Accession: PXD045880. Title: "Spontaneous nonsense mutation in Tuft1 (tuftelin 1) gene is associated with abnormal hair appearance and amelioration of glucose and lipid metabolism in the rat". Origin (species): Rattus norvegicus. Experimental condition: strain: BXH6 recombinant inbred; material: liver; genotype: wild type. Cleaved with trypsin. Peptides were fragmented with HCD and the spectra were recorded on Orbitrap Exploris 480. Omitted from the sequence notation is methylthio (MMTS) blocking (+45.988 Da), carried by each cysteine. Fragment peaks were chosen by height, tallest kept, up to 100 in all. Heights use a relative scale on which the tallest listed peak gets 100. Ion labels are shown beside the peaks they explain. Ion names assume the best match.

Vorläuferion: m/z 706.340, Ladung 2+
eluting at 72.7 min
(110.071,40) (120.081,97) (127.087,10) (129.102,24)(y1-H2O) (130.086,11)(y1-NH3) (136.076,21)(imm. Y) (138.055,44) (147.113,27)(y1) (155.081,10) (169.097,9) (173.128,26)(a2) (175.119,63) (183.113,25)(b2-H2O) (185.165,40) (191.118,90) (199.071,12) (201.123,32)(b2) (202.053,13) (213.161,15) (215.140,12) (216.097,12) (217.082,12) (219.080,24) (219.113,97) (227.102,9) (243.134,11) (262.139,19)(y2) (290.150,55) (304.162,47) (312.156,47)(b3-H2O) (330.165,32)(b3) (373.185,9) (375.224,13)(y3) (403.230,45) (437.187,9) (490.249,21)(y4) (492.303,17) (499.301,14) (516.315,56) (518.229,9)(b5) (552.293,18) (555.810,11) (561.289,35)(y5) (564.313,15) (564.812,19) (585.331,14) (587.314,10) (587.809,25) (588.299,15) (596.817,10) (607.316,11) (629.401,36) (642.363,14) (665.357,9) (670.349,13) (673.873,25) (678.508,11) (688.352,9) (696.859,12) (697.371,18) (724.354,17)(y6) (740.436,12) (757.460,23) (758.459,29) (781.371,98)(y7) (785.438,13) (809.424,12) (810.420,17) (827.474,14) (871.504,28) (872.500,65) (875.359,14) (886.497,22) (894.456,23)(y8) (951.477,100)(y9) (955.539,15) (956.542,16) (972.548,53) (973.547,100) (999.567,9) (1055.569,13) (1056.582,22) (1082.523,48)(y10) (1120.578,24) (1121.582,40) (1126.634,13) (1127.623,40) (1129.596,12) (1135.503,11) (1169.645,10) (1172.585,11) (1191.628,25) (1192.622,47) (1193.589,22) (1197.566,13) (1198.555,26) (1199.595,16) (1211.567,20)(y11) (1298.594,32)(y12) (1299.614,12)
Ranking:
1) LSEMGLGYADIDK: 0.99
Modifications: none; Chemical formula: C61H98N14O22S; Monoisotopic mass: 1410.6701 Da; Observed mass: 1410.665 Da
Likely co-fragmented peptide: AFAM[Oxidation]TNQILVER [z=2] - 175.119 y1; 219.113 b2; 290.150 b3; 304.162 y2; 403.230 y3; 437.187 b4; 516.315 y4; 629.401 y5; 757.460 y6; 871.504 y7; 972.548 y8